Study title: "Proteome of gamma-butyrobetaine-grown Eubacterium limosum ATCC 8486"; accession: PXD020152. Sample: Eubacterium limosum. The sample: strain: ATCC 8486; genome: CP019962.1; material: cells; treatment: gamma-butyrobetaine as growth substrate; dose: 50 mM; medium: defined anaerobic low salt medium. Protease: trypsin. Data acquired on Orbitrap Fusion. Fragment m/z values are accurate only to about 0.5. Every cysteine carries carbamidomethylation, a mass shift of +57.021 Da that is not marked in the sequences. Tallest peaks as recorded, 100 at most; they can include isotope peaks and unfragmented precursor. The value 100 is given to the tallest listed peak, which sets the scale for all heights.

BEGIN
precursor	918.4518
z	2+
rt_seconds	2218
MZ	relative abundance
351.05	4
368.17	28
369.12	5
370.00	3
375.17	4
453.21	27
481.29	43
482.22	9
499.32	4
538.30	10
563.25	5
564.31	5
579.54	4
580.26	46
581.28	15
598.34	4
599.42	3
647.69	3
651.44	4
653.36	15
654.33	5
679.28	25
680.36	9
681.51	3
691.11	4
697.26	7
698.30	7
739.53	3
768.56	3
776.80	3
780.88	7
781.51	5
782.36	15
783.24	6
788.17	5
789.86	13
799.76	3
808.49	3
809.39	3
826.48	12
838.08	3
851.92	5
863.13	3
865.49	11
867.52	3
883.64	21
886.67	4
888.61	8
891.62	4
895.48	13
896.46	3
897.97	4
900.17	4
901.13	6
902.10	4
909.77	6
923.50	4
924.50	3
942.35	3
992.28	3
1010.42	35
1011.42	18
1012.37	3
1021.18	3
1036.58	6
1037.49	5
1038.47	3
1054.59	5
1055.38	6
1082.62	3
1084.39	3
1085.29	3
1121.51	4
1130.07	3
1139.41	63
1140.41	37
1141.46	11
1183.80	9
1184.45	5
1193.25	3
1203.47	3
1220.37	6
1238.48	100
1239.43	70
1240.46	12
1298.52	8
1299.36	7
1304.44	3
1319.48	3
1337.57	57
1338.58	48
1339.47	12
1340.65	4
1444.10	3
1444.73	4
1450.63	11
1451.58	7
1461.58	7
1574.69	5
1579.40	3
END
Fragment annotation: 368.17: b3-H2O, 375.17: y3, 481.29: b4-H2O, 499.32: b4, 538.30: y4, 580.26: b5-H2O, 598.34: b5, 653.36: y5, 654.33: y5 M+1, 679.28: b6-H2O, 697.26: b6, 782.36: y6, 783.24: y6 M+1, 789.86: y13(2+), 808.49: b7-H2O, 809.39: b7-NH3, 826.48: b7, 895.48: y7, 896.46: y7 M+1, 923.50: b8-H2O, 1010.42: y8, 1011.42: y8 M+1, 1036.58: b9-H2O, 1054.59: b9, 1121.51: y9-H2O, 1139.41: y9, 1140.41: y9 M+1, 1238.48: y10, 1239.43: y10 M+1, 1298.52: b11, 1299.36: b11 M+1, 1337.57: y11, 1338.58: y11 M+1, 1444.73: b12-NH3, 1450.63: y12, 1451.58: y12 M+1, 1461.58: b12, 1574.69: b13
Best match: EQQIVVEDIEDYLDK
Certainty: 0.99
Modifications: none | Elemental formula: C80H126N18O31 | Precursor error: +2.9 ppm | Bonds covered: 12 of 14 | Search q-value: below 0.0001 | Source protein: Uncharacterized protein (B2M23_07360, A0AAC9W2U8) | Position in protein: 138-152 | Observed mass: 1834.889 Da